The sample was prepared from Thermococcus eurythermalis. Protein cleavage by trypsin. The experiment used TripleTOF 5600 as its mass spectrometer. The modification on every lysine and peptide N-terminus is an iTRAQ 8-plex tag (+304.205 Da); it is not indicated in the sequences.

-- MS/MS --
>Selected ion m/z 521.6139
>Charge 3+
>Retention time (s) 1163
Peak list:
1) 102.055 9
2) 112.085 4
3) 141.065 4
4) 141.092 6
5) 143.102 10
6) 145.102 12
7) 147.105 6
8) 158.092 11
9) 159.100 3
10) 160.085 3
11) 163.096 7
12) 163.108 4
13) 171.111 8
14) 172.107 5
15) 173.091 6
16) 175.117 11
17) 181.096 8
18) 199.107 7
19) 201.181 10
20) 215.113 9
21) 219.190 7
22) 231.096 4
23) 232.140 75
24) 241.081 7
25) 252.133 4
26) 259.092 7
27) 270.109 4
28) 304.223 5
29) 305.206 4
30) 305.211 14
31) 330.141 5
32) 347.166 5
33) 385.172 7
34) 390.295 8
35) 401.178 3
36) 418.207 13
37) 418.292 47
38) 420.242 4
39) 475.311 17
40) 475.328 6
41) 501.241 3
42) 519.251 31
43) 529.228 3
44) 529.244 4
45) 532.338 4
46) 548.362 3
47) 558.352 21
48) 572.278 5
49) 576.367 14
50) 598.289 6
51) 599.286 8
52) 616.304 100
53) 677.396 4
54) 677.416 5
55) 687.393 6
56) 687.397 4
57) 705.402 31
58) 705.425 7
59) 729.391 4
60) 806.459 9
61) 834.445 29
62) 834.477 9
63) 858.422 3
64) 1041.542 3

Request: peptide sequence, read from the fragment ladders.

The neutral mass calculated from the precursor m/z 521.6139 and charge 3+ is 1561.820 Da.

y ions: C-terminus first, starting mass water plus a proton (19.018):
y1 175.117: +156.099 = R
y2 232.140: +57.023 = G
y3 347.166: +115.026 = D
y4 418.207: +71.041 = A
y5 519.251: +101.044 = T
y6 616.304: +97.053 = P
y7 729.391: +113.087 = L/I
y8 858.422: +129.031 = E
Step from the last y ion to MH+: 704.41 = an open gap

b ladder as read from the N-terminus, with a proton (1.007) as the base:
b1 418.292: +417.285 = L/I with the terminal +304.21
b2 475.311: +57.019 = G
b3 576.367: +101.056 = T
b4 705.402: +129.035 = E
b5 834.445: +129.043 = E

We match the spectrum to IGTEELPTADGR, calculated mass 1561.825 Da. The ladders do not distinguish L from I.

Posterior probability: 99%
Ions assigned: imm(E) = 102.055, imm(R-NH3) = 112.085, y1-NH3 = 158.092, PT-CO internal = 171.111, TA internal = 173.091, y1 = 175.117, PT-H2O internal = 181.096, PT internal = 199.107, y2-NH3 = 215.113, TE internal = 231.096, y2 = 232.140, EE-H2O internal = 241.081, EE internal = 259.092, tag ion = 305.211, y3-NH3 = 330.141, y3 = 347.166, PTAD internal = 385.172, a1 = 390.295, y4-NH3 = 401.178, y4 = 418.207, b1 = 418.292, b2 = 475.311, y5-H2O = 501.241, y5 = 519.251, a3 = 548.362, b3-H2O = 558.352, b3 = 576.367, y6-H2O = 598.289, y6-NH3 = 599.286, y6 = 616.304, b4-H2O = 687.397, b4 = 705.402, y7 = 729.391, b5 = 834.445, y8 = 858.422